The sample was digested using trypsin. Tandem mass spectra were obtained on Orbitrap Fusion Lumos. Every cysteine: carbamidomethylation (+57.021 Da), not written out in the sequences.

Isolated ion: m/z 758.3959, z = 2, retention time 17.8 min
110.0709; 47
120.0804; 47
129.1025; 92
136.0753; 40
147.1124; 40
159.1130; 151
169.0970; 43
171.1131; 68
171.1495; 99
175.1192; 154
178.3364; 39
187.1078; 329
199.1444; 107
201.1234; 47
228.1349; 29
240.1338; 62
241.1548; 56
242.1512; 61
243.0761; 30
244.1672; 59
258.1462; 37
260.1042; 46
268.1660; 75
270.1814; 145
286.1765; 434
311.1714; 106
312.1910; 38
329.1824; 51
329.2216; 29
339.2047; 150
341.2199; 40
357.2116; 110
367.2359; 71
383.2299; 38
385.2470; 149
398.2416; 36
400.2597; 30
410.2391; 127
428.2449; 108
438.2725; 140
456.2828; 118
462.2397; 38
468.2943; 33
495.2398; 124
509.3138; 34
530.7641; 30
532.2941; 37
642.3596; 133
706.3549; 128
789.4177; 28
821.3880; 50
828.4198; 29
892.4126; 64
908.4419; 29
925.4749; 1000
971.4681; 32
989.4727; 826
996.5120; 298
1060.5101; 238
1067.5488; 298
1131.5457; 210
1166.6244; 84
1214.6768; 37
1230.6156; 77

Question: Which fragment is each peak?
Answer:
  159.1130 a_2
  169.0970 b_2-18
  171.1131 int VA
  171.1495 int VV-28
  175.1192 y_1
  187.1078 b_2
  199.1444 int VV
  240.1338 int AAP
  242.1512 int VAA
  268.1660 b_3-18
  270.1814 int VVA
  286.1765 b_3
  311.1714 int AAPA
  339.2047 int VAAP
  341.2199 int VVAA
  367.2359 b_4-18
  385.2470 b_4
  438.2725 b_5-18
  456.2828 b_5
  468.2943 y_4-64
  495.2398 y_9(2+)
  509.3138 b_6-18
  530.7641 y_10(2+)
  532.2941 y_4
  642.3596 y_6-64
  706.3549 y_6
  821.3880 y_7
  828.4198 y_8-64
  892.4126 y_8
  925.4749 y_9-64
  971.4681 y_9-18
  989.4727 y_9
  996.5120 y_10-64
  1060.5101 y_10
  1067.5488 y_11-64
  1131.5457 y_11
  1166.6244 y_12-64
  1230.6156 y_12

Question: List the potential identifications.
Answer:
  SVVVAAPADSSPLM[Oxidation]R 99%

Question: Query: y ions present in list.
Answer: y1, y4, y6, y7, y8, y9, y10, y11 and y12.

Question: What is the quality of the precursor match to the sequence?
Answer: Using the theoretical m/z of 758.3954, one obtains an error of +0.6 ppm.

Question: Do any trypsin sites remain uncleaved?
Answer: Zero.